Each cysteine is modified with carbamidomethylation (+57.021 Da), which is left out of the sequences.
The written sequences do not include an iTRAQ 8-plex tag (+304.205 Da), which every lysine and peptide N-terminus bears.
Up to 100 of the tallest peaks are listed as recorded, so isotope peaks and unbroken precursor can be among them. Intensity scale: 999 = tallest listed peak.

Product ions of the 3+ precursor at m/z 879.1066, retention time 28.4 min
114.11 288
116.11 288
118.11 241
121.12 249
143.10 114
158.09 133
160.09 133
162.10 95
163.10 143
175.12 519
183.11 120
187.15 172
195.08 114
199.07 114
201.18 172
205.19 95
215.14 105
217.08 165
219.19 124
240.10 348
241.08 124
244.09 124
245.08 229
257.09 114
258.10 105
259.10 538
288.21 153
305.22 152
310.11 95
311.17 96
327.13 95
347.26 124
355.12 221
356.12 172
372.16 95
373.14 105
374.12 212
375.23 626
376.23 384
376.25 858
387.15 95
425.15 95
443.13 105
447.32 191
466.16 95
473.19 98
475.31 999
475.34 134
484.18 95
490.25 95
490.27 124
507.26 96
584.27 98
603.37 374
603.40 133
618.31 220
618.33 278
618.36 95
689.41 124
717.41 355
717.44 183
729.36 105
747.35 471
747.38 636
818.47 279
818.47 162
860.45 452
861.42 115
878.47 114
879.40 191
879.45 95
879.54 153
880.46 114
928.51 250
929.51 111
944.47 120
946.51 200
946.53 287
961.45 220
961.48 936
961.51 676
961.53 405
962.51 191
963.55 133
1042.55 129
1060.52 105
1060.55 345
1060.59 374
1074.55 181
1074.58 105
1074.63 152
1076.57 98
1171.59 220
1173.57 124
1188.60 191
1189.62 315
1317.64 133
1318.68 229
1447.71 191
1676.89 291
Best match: AVQNTQQDEEQVTIEQDSLR
Confidence in the match: very high
Mods: only the fixed ones
Share of listed intensity explained: 54%
Protein match: Sodium/nucleoside cotransporter (SLC28A3, A0ABI7WKL1)
Species: Felis catus
Precursor neutral mass: 2634.298 Da
Peak annotations:
114.11,reporter
116.11,reporter
118.11,reporter
121.12,reporter
158.09,y1-17
175.12,y1
187.15,internal TI-28
215.14,internal TI
217.08,internal DE-28
244.09,internal QD
245.08,internal DE
288.21,y2
305.22,tag ion
355.12,internal QDE-18
373.14,internal QDE
375.23,y3
376.25,b1
387.15,internal EEQ
447.32,a2
475.31,b2
490.27,y4
603.37,b3
618.33,y5
717.41,b4
729.36,y6-18
747.38,y6
818.47,b5
860.45,y7
928.51,b6-18
929.51,b6-18+i
944.47,y8-17
946.53,b6
961.48,y8
1042.55,y9-18
1060.55,y9
1074.58,b7
1171.59,b8-18
1188.60,y10
1189.62,b8
1317.64,y11
1447.71,b10

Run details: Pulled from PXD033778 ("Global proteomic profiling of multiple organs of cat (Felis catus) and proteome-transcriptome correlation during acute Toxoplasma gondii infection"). The biological material was derived from Felis catus. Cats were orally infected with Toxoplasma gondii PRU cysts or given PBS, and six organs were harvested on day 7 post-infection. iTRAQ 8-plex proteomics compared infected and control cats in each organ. Protein cleavage by trypsin. The experiment used TripleTOF 5600 as its mass spectrometer.